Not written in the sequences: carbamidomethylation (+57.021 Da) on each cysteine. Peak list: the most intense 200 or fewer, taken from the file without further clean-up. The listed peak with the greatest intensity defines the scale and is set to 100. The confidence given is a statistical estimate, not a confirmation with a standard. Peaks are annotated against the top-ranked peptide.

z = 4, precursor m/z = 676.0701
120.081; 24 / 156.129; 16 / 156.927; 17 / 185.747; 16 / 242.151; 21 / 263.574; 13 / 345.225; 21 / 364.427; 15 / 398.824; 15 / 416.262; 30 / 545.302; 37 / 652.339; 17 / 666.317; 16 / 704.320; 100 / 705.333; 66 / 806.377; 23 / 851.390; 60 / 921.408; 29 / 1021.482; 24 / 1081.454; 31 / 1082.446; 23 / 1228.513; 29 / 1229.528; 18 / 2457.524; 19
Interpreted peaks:
y3	345.225
y4	416.262
y5	545.302
y6	705.333
y7	806.377
y8	921.408
y9	1081.454
y10	1228.513
b2	242.151
Imm-F	120.081
Likeliest peptide: LQTGFTENEVLQIFCDTCEAVAR
Match confidence: fairly high
Theoretical neutral mass: 2700.2524 Da
Precursor mass error: -0.4 ppm
Matched intensity: 46%
Bond coverage: 9 of 22
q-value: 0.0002
Order taken from the database: L1-Q2, T3-I13, V21-R23

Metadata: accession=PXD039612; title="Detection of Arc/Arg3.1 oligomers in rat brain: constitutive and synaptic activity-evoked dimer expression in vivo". The specimen is from Rattus norvegicus. DSG-crosslinked tissue lysates immunoprecipitated (anti-Arc antibody or nanobody), SDS-PAGE, Coomassie-stained bands excised, in-gel trypsin digest; nanoLC C18 with Exploris 480, FAIMS (CV -45/-65 V), DDA. Enzyme: trypsin. The instrument was Orbitrap Exploris 480, and the fragmentation method was HCD.